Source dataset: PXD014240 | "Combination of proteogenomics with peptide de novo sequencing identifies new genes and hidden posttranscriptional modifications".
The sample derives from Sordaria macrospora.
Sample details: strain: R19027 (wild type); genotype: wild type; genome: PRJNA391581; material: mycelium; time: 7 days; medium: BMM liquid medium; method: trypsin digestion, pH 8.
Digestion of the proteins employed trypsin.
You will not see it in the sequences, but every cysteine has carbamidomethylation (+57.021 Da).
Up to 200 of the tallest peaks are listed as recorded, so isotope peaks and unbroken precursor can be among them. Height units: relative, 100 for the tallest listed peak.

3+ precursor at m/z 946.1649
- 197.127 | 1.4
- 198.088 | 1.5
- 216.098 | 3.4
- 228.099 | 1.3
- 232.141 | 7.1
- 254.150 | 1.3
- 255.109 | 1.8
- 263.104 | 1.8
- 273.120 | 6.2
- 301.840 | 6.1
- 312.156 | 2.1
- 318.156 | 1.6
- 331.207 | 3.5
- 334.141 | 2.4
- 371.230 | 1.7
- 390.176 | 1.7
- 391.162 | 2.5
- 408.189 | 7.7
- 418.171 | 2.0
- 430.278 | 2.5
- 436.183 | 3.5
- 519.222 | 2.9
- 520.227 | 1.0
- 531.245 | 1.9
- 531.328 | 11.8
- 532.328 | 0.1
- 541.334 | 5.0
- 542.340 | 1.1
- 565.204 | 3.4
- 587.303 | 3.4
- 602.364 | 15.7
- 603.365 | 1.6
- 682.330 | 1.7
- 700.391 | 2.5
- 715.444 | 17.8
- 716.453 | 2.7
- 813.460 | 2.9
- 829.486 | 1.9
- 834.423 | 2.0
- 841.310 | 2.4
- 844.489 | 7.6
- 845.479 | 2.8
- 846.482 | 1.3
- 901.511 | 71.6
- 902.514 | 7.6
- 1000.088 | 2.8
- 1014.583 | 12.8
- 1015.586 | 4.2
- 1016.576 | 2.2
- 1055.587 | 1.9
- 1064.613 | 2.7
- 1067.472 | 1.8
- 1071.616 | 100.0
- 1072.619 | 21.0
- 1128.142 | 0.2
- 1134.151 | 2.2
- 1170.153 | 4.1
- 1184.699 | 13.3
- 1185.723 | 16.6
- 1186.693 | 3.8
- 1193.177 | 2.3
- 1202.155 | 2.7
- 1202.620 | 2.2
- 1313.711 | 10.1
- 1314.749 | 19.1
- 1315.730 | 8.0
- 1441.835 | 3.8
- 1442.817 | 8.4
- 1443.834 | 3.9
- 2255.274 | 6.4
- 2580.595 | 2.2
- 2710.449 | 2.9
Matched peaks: y2 +GR (232.14), y3 +V (331.21), y4 +V (430.28), y5 +T (531.33), y6 +A (602.36), y7 +L (715.44), y8 +E (844.49), y9 +G (901.51), y11 +GI (1071.62), y12 +I (1184.70), y14 +KE (1441.84), b3 +SGA (216.10), b4 +G (273.12), b5 +Y (436.18), b3-H2O (198.09), b4-H2O (255.11), b5-H2O (418.17), b6-CH4SO (519.22), b6-H2O (565.20), a5 (408.19), internal IKE (371.23), b6-CH4SO 13C (520.23), y5 13C (532.33), y6 13C (603.37), y7 13C (716.45), y9 13C (902.51), y11 13C (1072.62)
Peptide candidates:
#1 SGAGYM(ox)QELLDTIKEIGIGELATVVGR [99%]
Molecular formula: C123H206N32O42S; Monoisotopic mass: 2835.4688 Da; Mass error: +1.4 ppm; Bond coverage: 14 of 26; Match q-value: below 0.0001